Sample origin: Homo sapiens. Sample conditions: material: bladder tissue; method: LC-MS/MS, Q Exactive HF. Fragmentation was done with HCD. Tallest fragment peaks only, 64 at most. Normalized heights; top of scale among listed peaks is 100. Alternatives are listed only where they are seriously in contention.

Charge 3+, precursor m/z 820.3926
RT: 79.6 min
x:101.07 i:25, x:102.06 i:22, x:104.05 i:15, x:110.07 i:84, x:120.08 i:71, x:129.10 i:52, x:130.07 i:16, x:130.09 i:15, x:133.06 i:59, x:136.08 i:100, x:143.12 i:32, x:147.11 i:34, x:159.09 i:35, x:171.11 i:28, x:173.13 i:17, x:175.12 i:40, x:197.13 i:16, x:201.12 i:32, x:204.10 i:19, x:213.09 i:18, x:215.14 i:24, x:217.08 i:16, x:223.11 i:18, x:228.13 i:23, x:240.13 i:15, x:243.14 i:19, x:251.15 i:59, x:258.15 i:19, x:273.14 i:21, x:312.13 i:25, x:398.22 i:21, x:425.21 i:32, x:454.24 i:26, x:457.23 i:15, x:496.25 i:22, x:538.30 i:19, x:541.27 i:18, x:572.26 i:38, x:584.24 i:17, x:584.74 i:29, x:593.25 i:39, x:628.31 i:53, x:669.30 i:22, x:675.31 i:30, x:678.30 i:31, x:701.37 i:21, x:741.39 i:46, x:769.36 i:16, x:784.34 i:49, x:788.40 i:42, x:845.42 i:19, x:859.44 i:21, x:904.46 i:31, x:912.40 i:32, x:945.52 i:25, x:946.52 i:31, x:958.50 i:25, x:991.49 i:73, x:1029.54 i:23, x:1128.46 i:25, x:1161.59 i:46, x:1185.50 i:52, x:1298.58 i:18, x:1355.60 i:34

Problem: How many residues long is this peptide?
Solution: 22 residues in total.

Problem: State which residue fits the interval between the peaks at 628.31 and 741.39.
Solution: The peaks are 113.08 apart, matching leucine or isoleucine (L/I) with residue mass 113.08.

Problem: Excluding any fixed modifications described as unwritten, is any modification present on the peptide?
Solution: None.

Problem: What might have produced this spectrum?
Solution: NWRDPDQTDGLGLSYLSSHIAN
Conf.: 99%
Not ruled out: none

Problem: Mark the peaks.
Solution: 101.07 (imm. Q) | 110.07 (imm. H) | 133.06 (y1) | 136.08 (imm. Y) | 143.12 (int. GL-CO) | 159.09 (imm. W) | 171.11 (int. GL) | 173.13 (int. LS-CO) | 201.12 (int. LS) | 204.10 (y2) | 213.09 (int. DP) | 217.08 (int. TD) | 228.13 (int. GLG) | 240.13 (int. GLS-H2O) | 251.15 (int. HI) | 258.15 (int. GLS) | 273.14 (a2) | 312.13 (int. SSH) | 425.21 (int. LSSH) | 454.24 (y4) | 457.23 (b3) | 496.25 (y9++) | 541.27 (y5) | 572.26 (b4) | 584.24 (b10-H2O++) | 584.74 (b10-NH3++) | 593.25 (b10++) | 628.31 (y6) | 669.30 (b12-H2O++) | 678.30 (b12++) | 741.39 (y7) | 769.36 (b14-H2O++) | 784.34 (b6) | 904.46 (y8) | 912.40 (b7) | 991.49 (y9) | 1161.59 (y11) | 1185.50 (b10) | 1298.58 (b11) | 1355.60 (b12)

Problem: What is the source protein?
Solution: Gelsolin (GSN, P06396), residues 395 to 416.

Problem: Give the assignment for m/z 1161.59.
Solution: Peak m/z 1161.59 -> y11: the last 11 residues (GLSYLSSHIAN), charge 1+.

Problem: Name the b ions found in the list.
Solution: b3, b4, b6, b7, b10, b11 and b12.

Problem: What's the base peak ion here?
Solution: Peak m/z 136.08 -> imm. Y: the immonium ion of tyrosine.